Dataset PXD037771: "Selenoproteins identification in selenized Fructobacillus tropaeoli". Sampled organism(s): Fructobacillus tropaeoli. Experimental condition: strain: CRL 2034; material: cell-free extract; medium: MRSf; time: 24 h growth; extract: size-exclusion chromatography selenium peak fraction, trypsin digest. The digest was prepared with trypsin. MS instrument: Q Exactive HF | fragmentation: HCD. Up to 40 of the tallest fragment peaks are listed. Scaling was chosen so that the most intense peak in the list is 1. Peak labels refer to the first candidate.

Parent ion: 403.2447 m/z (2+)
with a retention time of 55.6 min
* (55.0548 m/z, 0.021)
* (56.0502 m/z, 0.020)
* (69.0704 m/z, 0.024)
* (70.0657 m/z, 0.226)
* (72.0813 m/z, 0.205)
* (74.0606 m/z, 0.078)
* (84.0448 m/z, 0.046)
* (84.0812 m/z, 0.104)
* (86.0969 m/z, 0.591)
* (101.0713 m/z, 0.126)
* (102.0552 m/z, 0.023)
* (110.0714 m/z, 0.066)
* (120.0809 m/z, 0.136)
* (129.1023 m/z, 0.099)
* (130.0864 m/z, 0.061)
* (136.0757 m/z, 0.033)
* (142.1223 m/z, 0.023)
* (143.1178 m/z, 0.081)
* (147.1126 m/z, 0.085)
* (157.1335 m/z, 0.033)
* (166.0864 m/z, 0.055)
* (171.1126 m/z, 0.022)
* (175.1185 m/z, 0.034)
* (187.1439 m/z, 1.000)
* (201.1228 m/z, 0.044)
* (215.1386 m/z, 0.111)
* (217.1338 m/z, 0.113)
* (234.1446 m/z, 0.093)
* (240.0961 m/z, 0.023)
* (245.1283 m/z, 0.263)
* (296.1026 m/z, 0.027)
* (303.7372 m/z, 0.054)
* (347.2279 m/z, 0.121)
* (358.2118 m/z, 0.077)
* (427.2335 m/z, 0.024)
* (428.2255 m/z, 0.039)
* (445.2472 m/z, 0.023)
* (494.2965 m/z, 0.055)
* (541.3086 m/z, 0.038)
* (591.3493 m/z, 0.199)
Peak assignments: [(147.1126, "y1"), (234.1446, "y2"), (347.2279, "y3"), (494.2965, "y4"), (591.3493, "y5"), (215.1386, "b2"), (129.1023, "y1-H2O"), (130.0864, "y1-NH3"), (74.0606, "a1"), (187.1439, "a2"), (201.1228, "internal LS"), (217.1338, "internal PF-CO"), (245.1283, "internal PF"), (358.2118, "internal LPF"), (445.2472, "internal PFLS"), (70.0657, "immonium P"), (84.0812, "immonium K-NH3"), (86.0969, "immonium L/I"), (120.0809, "immonium F")]
Best match: TLPFLSK
Estimated confidence: 0.99
Modifications: none; Molecular formula: C39H64N8O10; Calculated monoisotopic mass: 804.4745 Da; Mass error: +0.4 ppm; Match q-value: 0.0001; Organism: Fructobacillus tropaeoli; Neutral mass: 804.475 Da; Order not fixed by the main ion series: T1-L2